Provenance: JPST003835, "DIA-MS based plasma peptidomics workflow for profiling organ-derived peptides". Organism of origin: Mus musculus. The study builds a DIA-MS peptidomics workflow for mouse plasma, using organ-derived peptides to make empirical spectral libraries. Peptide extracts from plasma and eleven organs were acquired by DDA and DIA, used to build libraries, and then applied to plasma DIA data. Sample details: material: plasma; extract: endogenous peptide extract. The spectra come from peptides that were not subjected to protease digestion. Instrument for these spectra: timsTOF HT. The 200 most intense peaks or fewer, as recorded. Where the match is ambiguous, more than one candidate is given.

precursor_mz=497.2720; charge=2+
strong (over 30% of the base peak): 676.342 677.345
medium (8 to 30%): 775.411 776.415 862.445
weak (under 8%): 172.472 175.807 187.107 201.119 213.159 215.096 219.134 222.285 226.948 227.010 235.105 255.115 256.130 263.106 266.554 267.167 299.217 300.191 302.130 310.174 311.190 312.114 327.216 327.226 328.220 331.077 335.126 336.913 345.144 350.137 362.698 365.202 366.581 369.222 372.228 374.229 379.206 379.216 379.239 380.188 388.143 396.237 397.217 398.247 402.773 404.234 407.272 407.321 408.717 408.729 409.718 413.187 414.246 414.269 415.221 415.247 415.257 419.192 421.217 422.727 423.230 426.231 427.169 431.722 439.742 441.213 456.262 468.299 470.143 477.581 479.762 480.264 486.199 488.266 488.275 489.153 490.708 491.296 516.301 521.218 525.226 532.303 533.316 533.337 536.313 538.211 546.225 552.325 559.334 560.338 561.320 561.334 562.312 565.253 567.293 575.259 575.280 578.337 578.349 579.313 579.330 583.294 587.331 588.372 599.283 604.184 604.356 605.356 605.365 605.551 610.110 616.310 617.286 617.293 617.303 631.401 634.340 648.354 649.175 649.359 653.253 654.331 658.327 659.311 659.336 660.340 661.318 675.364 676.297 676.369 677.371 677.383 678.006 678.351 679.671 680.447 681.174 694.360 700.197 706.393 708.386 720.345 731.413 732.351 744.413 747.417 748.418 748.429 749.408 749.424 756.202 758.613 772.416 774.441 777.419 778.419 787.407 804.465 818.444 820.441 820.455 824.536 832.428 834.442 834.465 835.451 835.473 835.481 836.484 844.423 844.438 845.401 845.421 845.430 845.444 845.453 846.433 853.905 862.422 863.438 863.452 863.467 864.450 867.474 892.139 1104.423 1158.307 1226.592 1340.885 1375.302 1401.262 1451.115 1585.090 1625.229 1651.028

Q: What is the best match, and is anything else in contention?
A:
1. RGLSFDVSL, 99%

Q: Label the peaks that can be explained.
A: internal VS (187.11); y2+ (219.13); a3+ (299.22); y3-H2O+ (300.19); b3+ (327.22); b3+ isotope (328.22); internal SFD (350.14); b7-H2O++ (379.21); b4-H2O+ (396.24); b4-NH3+ (397.22); b4+ (414.25); y4-H2O+ (415.22); b4+ isotope (415.25); b8-H2O++ (422.73); b8++ (431.72); p-H2O++ (488.27); b5+ (561.32); b6-H2O+ (658.33); b6-NH3+ (659.31); b6+ (676.34); b6+ isotope (677.35); a7+ (747.42); a7+ isotope (748.42); b7+ (775.41); b7+ isotope (776.42); b7+ 2nd isotope (777.42); b7+ 3rd isotope (778.42); b8-H2O+ (844.42); b8-H2O+ isotope (845.42); b8+ (862.45); b8+ isotope (863.45)

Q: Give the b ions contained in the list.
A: b3, b4, b5, b6, b7 and b8.

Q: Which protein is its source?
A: Polymeric immunoglobulin receptor (Pigr, O70570), residues 117 to 125.

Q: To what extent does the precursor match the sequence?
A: The m/z should be 497.2718 in theory, so the error is +0.4 ppm.

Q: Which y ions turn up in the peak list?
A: y2.